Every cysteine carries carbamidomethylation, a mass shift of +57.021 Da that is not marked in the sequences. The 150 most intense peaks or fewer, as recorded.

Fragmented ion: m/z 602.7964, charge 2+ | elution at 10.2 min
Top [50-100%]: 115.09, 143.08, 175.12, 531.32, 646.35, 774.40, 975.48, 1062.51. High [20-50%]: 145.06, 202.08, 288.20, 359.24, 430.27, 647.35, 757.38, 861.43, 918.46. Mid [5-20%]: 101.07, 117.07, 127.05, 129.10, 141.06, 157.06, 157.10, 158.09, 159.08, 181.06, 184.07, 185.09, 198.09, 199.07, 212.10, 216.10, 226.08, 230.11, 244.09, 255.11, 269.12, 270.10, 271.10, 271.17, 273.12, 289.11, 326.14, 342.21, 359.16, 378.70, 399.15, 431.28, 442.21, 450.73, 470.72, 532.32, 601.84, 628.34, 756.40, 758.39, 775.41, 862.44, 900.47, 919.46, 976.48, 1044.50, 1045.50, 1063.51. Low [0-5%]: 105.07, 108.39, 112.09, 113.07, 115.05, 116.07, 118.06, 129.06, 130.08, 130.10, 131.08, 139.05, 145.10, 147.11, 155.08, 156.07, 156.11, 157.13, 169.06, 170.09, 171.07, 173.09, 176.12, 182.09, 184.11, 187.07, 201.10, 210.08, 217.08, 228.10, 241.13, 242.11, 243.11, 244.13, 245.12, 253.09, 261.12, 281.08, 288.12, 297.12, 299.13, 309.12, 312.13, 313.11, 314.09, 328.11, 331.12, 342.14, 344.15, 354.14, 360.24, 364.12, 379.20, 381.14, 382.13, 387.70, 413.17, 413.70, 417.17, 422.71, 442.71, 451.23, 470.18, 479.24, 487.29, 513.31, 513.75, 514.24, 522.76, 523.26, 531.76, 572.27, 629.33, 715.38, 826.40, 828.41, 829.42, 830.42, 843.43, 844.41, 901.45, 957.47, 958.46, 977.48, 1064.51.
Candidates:
1) AASGGSQDTAAIR, 99%
Mods: none
Elemental formula: C47H81N17O20
Calculated mass: 1203.5844 Da
Error: -5.1 ppm
Share of listed intensity explained: 81%
Backbone bonds with an ion: 11 of 12
Protein's organism: Streptomyces coelicolor
Measured neutral mass: 1203.578 Da
Order taken from the database: none
Fragment assignments:
101.07	imm(Q)
112.09	imm(R-NH3)
115.05	internal GG
115.09	a2
117.07	internal SG-CO
127.05	internal SG-H2O
131.08	internal AS-CO
141.06	internal AS-H2O
143.08	b2
145.06	internal SG
145.10	internal TA-CO
155.08	internal TA-H2O
158.09	y1-NH3
159.08	internal AS
173.09	internal TA
175.12	y1
176.12	y1 iso1
184.07	internal SGG-H2O
198.09	internal SQ-H2O
199.07	internal DT-H2O
202.08	internal SGG
212.10	b3-H2O
216.10	internal SQ
217.08	internal DT
230.11	b3
244.09	internal QD
244.13	internal TAA
255.11	internal GSQ-H2O
269.12	b4-H2O
270.10	internal DTA-H2O
271.17	y2-NH3
273.12	internal GSQ
288.12	internal DTA
288.20	y2
289.11	internal SGGS
313.11	internal SQD-H2O
326.14	b5-H2O
331.12	internal SQD
342.21	y3-NH3
344.15	b5
359.24	y3
360.24	y3 iso1
378.70	y7-H2O^2
379.20	y7-H2O^2 iso1
387.70	y7^2
413.17	b6-H2O
422.71	y8-NH3^2
430.27	y4
431.28	y4 iso1
450.73	y9-H2O^2
451.23	y9-H2O^2 iso1
479.24	y10-H2O^2
513.31	y5-H2O
522.76	y11-H2O^2
523.26	y11-H2O^2 iso1
531.32	y5
531.76	y11^2
532.32	y5 iso1
628.34	y6-H2O
646.35	y6
647.35	y6 iso1
756.40	y7-H2O
757.38	y7-NH3
758.39	y7-NH3 iso1
774.40	y7
775.41	y7 iso1
843.43	y8-H2O
844.41	y8-NH3
861.43	y8
862.44	y8 iso1
918.46	y9
919.46	y9 iso1
957.47	y10-H2O
958.46	y10-NH3
975.48	y10
976.48	y10 iso1
977.48	y10 iso2
1044.50	y11-H2O
1045.50	y11-H2O iso1
1062.51	y11
1063.51	y11 iso1
1064.51	y11 iso2

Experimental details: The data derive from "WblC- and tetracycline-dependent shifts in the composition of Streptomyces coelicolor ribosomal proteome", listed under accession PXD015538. Taxonomy: Streptomyces coelicolor A3(2). The protease here was trypsin. Mass spectrometer Q Exactive, fragmentation HCD.